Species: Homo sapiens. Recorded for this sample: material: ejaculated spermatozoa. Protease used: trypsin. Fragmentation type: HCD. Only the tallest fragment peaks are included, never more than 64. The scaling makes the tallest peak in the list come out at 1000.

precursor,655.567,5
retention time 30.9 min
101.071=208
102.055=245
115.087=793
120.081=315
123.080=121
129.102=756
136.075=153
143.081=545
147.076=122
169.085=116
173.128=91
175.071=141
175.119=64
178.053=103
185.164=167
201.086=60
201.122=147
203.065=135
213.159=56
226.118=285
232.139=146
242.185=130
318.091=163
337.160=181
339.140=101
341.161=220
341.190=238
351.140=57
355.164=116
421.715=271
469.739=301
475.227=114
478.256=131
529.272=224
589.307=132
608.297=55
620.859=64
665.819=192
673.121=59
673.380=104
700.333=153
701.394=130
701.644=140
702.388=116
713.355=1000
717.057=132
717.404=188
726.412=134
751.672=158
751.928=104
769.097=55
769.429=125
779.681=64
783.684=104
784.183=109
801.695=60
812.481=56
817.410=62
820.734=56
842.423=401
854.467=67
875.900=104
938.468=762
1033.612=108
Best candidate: AAETVLKQQGVLALRPYLQKQPQPSPAEGR
How sure: fairly high
Mods: none; Elemental formula: C145H241N43O43; Calculated monoisotopic mass: 3272.7993 Da; Intensity explained: 41%
Fragment annotation:
ion	m/z
y1	175.12
y2	232.14
y5	529.27
y7	713.36
y9	938.47
y9^2	469.74
y21^3	769.10
y23^3	854.47
b2	143.08
y11-NH3^2	589.31
b4-H2O	355.16
a2	115.09
imm(Q)	101.07
imm(E)	102.06
imm(Y)	136.08
y21^3 isotope	769.43